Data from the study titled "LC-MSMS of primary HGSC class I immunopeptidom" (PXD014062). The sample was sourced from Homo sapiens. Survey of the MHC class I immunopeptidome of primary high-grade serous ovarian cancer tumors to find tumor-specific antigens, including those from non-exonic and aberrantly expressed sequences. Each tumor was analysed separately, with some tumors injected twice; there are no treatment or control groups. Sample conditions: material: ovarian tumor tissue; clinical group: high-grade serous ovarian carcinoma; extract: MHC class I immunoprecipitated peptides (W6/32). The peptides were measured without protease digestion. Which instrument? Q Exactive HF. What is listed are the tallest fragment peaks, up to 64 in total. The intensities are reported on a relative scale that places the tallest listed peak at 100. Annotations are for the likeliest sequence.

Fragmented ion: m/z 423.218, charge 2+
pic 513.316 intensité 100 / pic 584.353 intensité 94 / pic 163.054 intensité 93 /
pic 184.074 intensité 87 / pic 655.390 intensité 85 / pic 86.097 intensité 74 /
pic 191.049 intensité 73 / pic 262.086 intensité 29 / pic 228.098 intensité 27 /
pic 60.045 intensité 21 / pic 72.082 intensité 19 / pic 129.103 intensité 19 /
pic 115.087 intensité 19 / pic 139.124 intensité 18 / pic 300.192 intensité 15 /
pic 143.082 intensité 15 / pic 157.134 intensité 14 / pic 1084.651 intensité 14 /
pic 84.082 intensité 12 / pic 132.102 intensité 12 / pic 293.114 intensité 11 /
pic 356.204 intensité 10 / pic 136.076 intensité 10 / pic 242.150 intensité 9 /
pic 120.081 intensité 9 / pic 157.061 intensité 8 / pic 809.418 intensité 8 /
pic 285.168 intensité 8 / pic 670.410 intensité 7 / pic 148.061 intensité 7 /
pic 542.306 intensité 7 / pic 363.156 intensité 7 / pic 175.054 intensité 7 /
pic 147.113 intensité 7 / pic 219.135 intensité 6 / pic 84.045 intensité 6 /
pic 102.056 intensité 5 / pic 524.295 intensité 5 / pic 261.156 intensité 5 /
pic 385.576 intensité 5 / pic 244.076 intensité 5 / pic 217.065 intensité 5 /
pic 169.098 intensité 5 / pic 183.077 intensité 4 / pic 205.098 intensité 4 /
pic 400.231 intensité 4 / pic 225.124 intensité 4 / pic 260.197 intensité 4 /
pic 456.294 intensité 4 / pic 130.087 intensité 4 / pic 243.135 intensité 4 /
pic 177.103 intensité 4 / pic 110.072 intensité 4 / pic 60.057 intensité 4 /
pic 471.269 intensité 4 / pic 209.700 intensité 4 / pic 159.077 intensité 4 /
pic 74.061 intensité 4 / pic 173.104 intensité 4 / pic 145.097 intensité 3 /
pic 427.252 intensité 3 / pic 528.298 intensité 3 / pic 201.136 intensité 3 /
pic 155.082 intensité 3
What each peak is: y1 = 132.102, y3 = 300.192, y4 = 456.294, y5 = 513.316, y6 = 584.353, y7 = 655.390, b2 = 191.049, b3 = 262.086, b3-18 = 244.076, a1 = 60.045, a2 = 163.054, int AA-28 = 115.087, int AA = 143.082, int PA = 169.098, int CA = 175.054, int AGR = 285.168, int AAGR = 356.204, immonium L/I = 86.097
Plausible peptides:
1. SCAAGRPAL (confidence 0.99)
PTMs: none | Elemental formula: C34H60N12O11S